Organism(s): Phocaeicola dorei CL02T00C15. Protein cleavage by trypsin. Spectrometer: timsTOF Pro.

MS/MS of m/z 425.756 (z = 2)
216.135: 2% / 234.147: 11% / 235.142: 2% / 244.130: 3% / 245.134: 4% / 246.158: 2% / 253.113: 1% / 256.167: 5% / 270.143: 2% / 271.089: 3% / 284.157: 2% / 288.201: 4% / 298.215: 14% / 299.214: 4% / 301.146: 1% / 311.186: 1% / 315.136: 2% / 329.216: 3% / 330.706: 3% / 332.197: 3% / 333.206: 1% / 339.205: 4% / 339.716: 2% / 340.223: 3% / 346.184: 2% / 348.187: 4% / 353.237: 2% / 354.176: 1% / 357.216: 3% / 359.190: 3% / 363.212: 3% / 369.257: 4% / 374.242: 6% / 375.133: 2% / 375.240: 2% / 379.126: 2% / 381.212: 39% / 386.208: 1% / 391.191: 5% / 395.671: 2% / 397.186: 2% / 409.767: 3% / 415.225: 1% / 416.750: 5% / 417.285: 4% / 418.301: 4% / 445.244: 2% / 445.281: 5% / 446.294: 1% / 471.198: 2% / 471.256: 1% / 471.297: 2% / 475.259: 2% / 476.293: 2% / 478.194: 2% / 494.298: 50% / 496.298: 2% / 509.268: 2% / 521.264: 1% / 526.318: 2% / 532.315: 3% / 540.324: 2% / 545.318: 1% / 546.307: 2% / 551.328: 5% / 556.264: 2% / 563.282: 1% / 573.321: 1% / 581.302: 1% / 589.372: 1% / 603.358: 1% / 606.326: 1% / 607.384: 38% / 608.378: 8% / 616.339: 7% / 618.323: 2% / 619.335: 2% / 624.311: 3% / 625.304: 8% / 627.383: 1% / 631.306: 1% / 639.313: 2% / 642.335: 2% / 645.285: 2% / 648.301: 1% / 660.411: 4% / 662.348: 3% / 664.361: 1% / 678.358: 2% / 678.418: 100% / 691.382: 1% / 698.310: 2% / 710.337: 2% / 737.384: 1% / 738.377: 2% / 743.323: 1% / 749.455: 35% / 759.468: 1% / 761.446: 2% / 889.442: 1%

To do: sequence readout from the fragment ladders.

Precursor m/z 425.756 at 2+ works out to 849.497 Da neutral mass.

y-ion ladder, read starting at the C-terminus, from H2O plus a proton (19.018):
y2 234.147: +215.129 = a gap that fits K + S (order open)
y3 381.212: +147.065 = F
y4 494.298: +113.086 = L/I
y5 607.384: +113.086 = L/I
y6 678.418: +71.034 = A
y7 749.455: +71.037 = A
From: last y ion; to: whole peptide (MH+); difference: 101.05 = T

Reading from the N-terminal end, the b series starts at a proton (1.007):
b ion 244.130: +243.123 = a gap that fits D + K, or R + S (order open)
b ion 357.216: +113.086 = L/I

Result: TAALLF<gap 215.129>, incomplete where a mass is shown. Any L could be I.

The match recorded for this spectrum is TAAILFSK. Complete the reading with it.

SK accounts for the 215.129 gap (calc. 215.127).
Its calculated mass is 849.496 Da, and the precursor gives 849.497.

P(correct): 0.98
Fragment assignments:
216.135,a3
234.147,y2
244.130,b3
256.167,int(AAI)
298.215,int(AIL)
329.216,a4
330.706,y6-H2O^2
339.205,b4-H2O
339.716,y6^2
357.216,b4
374.242,int(ILF)
381.212,y3
416.750,precursor-H2O^2
445.281,int(AILF)
476.293,y4-H2O
494.298,y4
589.372,y5-H2O
607.384,y5
660.411,y6-H2O
678.418,y6
749.455,y7